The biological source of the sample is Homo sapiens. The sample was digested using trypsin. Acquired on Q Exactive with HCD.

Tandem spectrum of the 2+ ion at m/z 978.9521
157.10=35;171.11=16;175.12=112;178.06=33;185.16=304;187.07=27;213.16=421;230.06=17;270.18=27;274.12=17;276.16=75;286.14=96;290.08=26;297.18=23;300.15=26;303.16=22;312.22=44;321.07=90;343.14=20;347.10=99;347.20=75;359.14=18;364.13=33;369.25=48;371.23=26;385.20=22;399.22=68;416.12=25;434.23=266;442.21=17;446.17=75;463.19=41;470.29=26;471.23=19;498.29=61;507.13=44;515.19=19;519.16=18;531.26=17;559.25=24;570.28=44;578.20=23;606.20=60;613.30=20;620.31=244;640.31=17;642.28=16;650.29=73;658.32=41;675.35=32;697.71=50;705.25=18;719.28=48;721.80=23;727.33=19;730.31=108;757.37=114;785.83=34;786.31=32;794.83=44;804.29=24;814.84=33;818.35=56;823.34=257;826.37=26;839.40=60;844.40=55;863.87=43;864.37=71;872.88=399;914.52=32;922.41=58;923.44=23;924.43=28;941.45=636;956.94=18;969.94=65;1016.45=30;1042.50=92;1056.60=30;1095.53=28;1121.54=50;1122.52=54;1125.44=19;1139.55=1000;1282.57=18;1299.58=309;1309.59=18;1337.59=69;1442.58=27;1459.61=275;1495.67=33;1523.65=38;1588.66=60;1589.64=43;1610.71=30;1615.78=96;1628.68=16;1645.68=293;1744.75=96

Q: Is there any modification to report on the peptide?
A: Yes, the peptide bears carbamidomethylation on C6 and carbamidomethylation on C7.

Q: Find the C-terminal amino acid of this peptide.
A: The residue is arginine (R).

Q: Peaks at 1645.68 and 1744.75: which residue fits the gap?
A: Gap of 99.07 observed, consistent with residue mass 99.07 for valine (V).

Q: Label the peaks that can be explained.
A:
y1 +R 175.12
y2 +T 276.16
y3 +A 347.20
y4 +S 434.23
y5 +W 620.31
y6 +H 757.37
y7 +S 844.40
y8 +P 941.45
y8^2 471.23
y9 +T 1042.50
y10 +P 1139.55
y10^2 570.28
y11 +C[Carbamidomethyl] 1299.58
y11^2 650.29
y12 +C[Carbamidomethyl] 1459.61
y12^2 730.31
y13 +E 1588.66
y13^2 794.83
y14 +G 1645.68
y14^2 823.34
y15 +V 1744.75
y15^2 872.88
y16^2 +V 922.41
b2 +LV 213.16
b3 +V 312.22
b4 +G 369.25
b5 +E 498.29
b6 +C[Carbamidomethyl] 658.32
b7 +C[Carbamidomethyl] 818.35
b9 +PT 1016.45
b12 +PSH 1337.59
b13 +W 1523.65
b14 +S 1610.71
y8-H2O 923.44
y8-NH3 924.43
y10-H2O 1121.54
y10-NH3 1122.52
y11-NH3 1282.57
y12-NH3 1442.58
y12-NH3^2 721.80
y13-H2O^2 785.83
y15-H2O^2 863.87
y15-NH3^2 864.37
b6-H2O 640.31
a2 185.16
a5 470.29
a12 1309.59
a13 1495.67
precursor-H2O^2 969.94
int VG 157.10
int GE 187.07
int VGE 286.14
int EC[Carbamidomethyl] 290.08
int C[Carbamidomethyl]C[Carbamidomethyl] 321.07
int GEC[Carbamidomethyl] 347.10
int C[Carbamidomethyl]PT 359.14
int VVGE 385.20
int VGEC[Carbamidomethyl] 446.17
int GEC[Carbamidomethyl]C[Carbamidomethyl] 507.13
int C[Carbamidomethyl]C[Carbamidomethyl]PT 519.16

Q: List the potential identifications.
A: LVVGEC[Carbamidomethyl]C[Carbamidomethyl]PTPSHWSATR
P(correct): 99%
Also possible: none found